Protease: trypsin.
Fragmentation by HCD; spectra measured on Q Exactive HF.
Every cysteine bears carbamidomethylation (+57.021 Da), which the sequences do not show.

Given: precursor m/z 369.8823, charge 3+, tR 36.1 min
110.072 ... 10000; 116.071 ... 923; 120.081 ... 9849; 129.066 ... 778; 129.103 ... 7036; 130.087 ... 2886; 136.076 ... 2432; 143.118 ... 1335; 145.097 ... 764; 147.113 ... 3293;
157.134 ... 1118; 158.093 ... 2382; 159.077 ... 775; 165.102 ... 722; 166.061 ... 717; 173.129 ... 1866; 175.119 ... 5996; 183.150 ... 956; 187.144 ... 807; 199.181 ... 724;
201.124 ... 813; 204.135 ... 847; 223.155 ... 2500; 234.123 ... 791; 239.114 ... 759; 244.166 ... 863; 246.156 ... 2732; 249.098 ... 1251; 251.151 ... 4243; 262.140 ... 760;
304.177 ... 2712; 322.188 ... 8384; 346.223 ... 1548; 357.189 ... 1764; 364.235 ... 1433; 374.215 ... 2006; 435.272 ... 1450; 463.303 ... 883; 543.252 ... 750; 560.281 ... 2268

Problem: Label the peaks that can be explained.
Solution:
  110.072 immonium H
  322.188 b(3)
  175.119 y(1)
  251.151 int IH
  246.156 y(2)
  304.177 b(3)-H2O
  223.155 int IH-CO
  158.093 y(1)-NH3
  560.281 y(5)
  374.215 y(3)
  357.189 y(3)-NH3
  435.272 b(4)
  364.235 int IHI
  157.134 a(2)
  543.252 y(5)-NH3

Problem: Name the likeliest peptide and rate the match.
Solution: AIHIIGEQAR
Confidence: very strong

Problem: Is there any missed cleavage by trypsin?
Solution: No.

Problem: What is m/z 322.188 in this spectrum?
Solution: At m/z 322.188: b(3), corresponding to the first 3 residues (AIH), charge 1+.

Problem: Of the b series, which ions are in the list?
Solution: b3 and b4.